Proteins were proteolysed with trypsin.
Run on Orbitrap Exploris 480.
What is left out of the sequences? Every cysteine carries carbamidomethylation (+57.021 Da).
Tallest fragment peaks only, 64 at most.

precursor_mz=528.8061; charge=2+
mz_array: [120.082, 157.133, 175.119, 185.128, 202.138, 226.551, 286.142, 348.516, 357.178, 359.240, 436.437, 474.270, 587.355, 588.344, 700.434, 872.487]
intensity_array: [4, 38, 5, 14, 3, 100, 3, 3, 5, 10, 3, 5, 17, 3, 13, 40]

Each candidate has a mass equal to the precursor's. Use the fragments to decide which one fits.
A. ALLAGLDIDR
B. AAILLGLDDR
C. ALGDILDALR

Which one? C, ALGDILDALR. Matches (b and y ions) = 3 for A, 1 for B and 8 for C.

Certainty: 99%
Identified fragments:
m/z 157.133: a2
m/z 175.119: y1
m/z 185.128: b2
m/z 286.142: internal LGD
m/z 357.178: b4
m/z 359.240: y3
m/z 474.270: y4
m/z 587.355: y5
m/z 700.434: y6
m/z 872.487: y8